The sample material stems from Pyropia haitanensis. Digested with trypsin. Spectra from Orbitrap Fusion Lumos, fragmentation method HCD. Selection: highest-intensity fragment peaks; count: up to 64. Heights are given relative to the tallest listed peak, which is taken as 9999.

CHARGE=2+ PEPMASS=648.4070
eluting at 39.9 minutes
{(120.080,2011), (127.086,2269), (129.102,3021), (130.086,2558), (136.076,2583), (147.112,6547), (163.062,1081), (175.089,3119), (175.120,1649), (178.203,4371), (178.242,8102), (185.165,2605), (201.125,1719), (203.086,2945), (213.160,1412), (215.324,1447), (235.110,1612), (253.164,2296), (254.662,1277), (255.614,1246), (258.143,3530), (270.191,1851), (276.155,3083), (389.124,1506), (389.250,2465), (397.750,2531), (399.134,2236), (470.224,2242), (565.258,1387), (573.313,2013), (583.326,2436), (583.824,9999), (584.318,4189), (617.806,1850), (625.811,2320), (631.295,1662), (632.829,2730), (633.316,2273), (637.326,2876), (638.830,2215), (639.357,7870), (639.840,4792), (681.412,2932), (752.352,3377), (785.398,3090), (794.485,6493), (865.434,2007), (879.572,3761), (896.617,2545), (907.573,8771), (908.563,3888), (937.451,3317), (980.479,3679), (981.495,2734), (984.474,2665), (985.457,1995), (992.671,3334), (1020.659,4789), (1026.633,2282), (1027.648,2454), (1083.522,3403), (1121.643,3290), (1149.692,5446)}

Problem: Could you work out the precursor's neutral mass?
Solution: Using (m/z − 1.00728) × 2, the mass is 1294.799 Da.

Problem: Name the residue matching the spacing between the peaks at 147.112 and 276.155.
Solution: They sit 129.043 apart, and that matches glutamate (E) (residue mass 129.043).

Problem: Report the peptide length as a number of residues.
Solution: Peptide length = 12 residues.

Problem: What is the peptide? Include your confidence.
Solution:
1. LRPSVAGLLLEK [99%]

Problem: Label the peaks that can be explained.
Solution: 129.102 y1-H2O | 130.086 y1-NH3 | 147.112 y1 | 253.164 b2-NH3 | 258.143 y2-H2O | 270.191 b2 | 276.155 y2 | 397.750 b8++ | 681.412 b7 | 794.485 b8 | 879.572 a9 | 907.573 b9 | 1020.659 b10 | 1026.633 y10 | 1149.692 b11

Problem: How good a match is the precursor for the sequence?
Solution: Calculated m/z: 648.4059; error: +1.7 ppm.